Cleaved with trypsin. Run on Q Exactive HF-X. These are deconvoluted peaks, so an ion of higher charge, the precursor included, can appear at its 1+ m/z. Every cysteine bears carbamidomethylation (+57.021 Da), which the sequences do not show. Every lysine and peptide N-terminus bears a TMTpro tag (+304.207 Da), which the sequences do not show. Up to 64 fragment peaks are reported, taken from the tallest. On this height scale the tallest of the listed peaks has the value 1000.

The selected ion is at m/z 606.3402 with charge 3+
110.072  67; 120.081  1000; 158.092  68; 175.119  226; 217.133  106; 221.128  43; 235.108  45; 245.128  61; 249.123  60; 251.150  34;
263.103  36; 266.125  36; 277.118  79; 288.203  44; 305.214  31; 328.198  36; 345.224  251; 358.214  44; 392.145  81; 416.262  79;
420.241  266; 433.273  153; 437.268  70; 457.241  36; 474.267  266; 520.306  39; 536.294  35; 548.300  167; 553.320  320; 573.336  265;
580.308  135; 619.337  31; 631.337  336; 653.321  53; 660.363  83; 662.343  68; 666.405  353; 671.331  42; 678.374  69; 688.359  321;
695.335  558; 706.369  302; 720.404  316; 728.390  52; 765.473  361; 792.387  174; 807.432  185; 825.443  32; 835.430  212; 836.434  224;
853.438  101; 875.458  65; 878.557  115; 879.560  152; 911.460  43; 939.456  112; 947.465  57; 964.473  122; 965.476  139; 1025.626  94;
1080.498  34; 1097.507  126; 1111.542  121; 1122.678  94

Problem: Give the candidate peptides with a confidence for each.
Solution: GAM(+15.99)DPFLVLHQLR
Estimated probability: 0.99

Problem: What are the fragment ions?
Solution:
110.07: immonium H
120.08: immonium F
158.09: y1-NH3
175.12: y1
217.13: int(PF-CO)
245.13: int(PF)
251.15: int(LH)
266.13: int(HQ)
288.20: y2
305.21: cleaved tag
358.21: int(PFL)
416.26: y3
433.27: b2
536.29: y4-NH3
553.32: y4
580.31: b3
631.34: b4-CH4SO
666.41: y5
695.34: b4
728.39: y12 2+
765.47: y6
792.39: b5
875.46: b6-CH4SO
878.56: y7
911.46: a6
939.46: b6
1025.63: y8
1122.68: y9